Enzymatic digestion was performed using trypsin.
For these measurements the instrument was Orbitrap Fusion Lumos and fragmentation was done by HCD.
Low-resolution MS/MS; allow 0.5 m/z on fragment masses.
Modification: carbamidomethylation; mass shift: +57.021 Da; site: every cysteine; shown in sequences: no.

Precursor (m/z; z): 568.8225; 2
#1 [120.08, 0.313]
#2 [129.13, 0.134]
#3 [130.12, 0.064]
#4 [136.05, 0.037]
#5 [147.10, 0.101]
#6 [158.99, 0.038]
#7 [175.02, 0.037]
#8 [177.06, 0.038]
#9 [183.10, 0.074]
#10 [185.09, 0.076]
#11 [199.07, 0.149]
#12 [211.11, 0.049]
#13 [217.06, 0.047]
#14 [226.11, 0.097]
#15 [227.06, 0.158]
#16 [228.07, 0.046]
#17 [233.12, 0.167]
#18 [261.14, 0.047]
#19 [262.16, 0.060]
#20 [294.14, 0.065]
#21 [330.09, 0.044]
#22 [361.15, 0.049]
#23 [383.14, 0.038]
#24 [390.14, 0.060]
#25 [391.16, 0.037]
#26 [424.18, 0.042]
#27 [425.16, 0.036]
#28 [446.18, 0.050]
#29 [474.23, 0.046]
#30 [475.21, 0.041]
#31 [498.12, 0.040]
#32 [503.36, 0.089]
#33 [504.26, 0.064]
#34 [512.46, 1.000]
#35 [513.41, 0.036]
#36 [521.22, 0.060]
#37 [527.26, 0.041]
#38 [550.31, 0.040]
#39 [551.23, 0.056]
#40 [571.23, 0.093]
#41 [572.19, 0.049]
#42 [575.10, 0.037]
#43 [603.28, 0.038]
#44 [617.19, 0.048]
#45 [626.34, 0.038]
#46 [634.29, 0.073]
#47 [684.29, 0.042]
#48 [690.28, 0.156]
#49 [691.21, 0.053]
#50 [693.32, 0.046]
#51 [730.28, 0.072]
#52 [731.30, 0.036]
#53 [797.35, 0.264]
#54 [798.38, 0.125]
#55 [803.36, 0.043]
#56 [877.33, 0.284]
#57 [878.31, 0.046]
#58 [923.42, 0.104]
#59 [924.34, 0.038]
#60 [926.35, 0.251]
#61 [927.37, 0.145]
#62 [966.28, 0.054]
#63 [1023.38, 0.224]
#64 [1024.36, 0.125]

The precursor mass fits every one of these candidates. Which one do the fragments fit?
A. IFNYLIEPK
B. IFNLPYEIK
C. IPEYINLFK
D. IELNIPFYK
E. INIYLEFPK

C, IPEYINLFK. Count the b and y ions that match: 4 for A, 5 for B, 12 for C, 4 for D and 7 for E.

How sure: 0.99
Assignments:
147.10: y1
294.14: y2
521.22: y4
634.29: y5
797.35: y6
926.35: y7
1023.38: y8
512.46: y8(2+)
211.11: b2
730.28: b6
129.13: y1-18
390.14: y3-17
617.19: y5-17
183.10: a2
503.36: b4 or y8-18(2+)
120.08: immonium F
136.05: immonium Y
731.30: b6 iso1
798.38: y6 iso1
927.37: y7 iso1
1024.36: y8 iso1